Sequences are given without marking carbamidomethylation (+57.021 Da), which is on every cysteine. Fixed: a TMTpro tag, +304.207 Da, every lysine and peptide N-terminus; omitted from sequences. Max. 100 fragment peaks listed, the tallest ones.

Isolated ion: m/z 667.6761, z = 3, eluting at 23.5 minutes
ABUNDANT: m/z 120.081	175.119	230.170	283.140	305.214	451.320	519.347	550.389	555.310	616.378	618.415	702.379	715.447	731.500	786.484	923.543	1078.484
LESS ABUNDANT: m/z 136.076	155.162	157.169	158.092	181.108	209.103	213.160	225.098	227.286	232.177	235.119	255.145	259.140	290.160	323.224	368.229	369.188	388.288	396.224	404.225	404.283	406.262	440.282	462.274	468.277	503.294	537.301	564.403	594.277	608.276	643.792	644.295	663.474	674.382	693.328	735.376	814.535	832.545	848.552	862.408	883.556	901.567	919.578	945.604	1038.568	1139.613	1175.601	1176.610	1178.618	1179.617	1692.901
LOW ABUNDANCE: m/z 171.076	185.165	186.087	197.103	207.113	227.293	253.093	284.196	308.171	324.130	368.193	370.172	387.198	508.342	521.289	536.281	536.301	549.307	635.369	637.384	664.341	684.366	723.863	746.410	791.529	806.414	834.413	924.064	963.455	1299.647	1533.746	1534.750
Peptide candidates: {"YSFCTDHAVLVQTR": "99%"}
Mods: only the fixed ones
Theoretical neutral mass: 2000.0110 Da
Mass error: -2.3 ppm
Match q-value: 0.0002
Protein: Fibronectin (Fn1, P11276)
Residues the ladder does not order: Q12-T13
Peak identities:
| m/z | ion |
|---|---|
| 175.119 | y1+ |
| 404.225 | y3+ |
| 503.294 | y4+ |
| 616.378 | y5+ |
| 715.447 | y6+ |
| 786.484 | y7+ |
| 923.543 | y8+ |
| 462.274 | y8++ |
| 1038.568 | y9+ |
| 1139.613 | y10+ |
| 1299.647 | y11+ |
| 723.863 | y12++ |
| 1533.746 | y13+ |
| 468.277 | b1+ |
| 555.310 | b2+ |
| 702.379 | b3+ |
| 862.408 | b4+ |
| 963.455 | b5+ |
| 1078.484 | b6+ |
| 608.276 | b7++ |
| 643.792 | b8++ |
| 693.328 | b9++ |
| 158.092 | y1-NH3+ |
| 259.140 | y2-NH3+ |
| 387.198 | y3-NH3+ |
| 537.301 | b2-H2O+ |
| 684.366 | b3-H2O+ |
| 440.282 | a1+ |
| 674.382 | a3+ |
| 834.413 | a4+ |
| 181.108 | int HA-CO |
| 185.165 | int VL-CO |
| 209.103 | int HA |
| 213.160 | int VL |
| 225.098 | int DH-CO |
| 253.093 | int DH |
| 284.196 | int AVL |
| 308.171 | int HAV |
| 324.130 | int DHA |
| 120.081 | imm F |
| 136.076 | imm Y |
| 305.214 | cleaved tag |
| 644.295 | b8++ iso1 |
| 1534.750 | y13+ iso1 |

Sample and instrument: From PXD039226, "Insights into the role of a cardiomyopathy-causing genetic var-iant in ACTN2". The specimen is from Mus musculus. E15.5 ventricular samples prepared and TMTpro 16-plex labelled with the EasyPep mini MS sample prep kit; LC-MS/MS on a Q Exactive HF; Proteome Discoverer 2.2 search against UniProt at 5% FDR. Recorded for this sample: strain: C57BL/6J; material: embryonic heart ventricle; time: embryonic day 15.5; multiplexed genotypes: wild type and homozygous Actn2 p.Met228Thr (6 each). Proteolysis was carried out with trypsin. Tandem mass spectra were obtained on Q Exactive HF.